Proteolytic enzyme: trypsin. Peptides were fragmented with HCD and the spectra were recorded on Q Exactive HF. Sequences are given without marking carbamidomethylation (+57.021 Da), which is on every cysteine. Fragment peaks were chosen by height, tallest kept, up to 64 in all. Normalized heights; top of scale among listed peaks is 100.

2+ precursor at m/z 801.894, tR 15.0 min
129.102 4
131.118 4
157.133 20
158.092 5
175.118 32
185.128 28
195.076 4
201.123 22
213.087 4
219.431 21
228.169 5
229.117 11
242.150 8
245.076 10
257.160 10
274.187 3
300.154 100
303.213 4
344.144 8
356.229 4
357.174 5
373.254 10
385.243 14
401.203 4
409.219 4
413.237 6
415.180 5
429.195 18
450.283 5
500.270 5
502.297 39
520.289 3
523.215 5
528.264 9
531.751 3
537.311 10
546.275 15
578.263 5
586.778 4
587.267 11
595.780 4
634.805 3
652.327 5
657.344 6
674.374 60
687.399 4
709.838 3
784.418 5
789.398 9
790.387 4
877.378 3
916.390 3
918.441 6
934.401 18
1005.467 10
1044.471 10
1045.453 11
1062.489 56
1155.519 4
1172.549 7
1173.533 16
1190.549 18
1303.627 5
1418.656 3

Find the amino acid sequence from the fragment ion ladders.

Precursor record: m/z 801.894 | charge 2+ | neutral mass 1601.773 Da.

Stepping through the y ions from the C-terminus, beginning from water plus a proton (19.018):
y2 303.213: +284.195 = a gap, perhaps K + R
y3 450.283: +147.070 = F
y4 537.311: +87.028 = S
y5 674.374: +137.063 = H
y6 789.398: +115.024 = D
y7 918.441: +129.043 = E
y8 1005.467: +87.026 = S
y9 1062.489: +57.022 = G
y10 1190.549: +128.060 = Q
y11 1303.627: +113.078 = L/I
y12 1418.656: +115.029 = D
Delta (MH+ - last y): 184.12 = a gap, perhaps A + L/I

Take a proton (1.007) as the start and read the b series from the N-terminus:
b2 185.128: +184.121 = a gap, perhaps A + L/I
b3 300.154: +115.026 = D
b4 413.237: +113.083 = L/I

So far the sequence reads [184.121 Da]DLQGSEDHSF[284.195 Da], with masses in place of the unread parts. Any L could be I.

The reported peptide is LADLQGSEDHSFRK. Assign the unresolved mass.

184.121 = LA (calculated 184.121)
284.195 = RK (calculated 284.196)
The peptide's calculated mass is 1601.780 Da.

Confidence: 99%
Peak labels:
- 129.102: y1-H2O
- 157.133: a2
- 185.128: b2
- 201.123: DL-CO internal
- 229.117: DL internal
- 242.150: LQ internal
- 245.076: ED internal
- 300.154: b3
- 303.213: y2
- 357.174: DLQ internal
- 385.243: a4
- 413.237: b4
- 450.283: y3
- 520.289: y4-NH3
- 528.264: HSFR internal
- 531.751: y9^2
- 537.311: y4
- 586.778: y10-H2O^2
- 587.267: y10-NH3^2
- 595.780: y10^2
- 652.327: y11^2
- 657.344: y5-NH3
- 674.374: y5
- 709.838: y12^2
- 789.398: y6
- 918.441: y7
- 1005.467: y8
- 1044.471: y9-H2O
- 1045.453: y9-NH3
- 1062.489: y9
- 1172.549: y10-H2O
- 1173.533: y10-NH3
- 1190.549: y10
- 1303.627: y11
- 1418.656: y12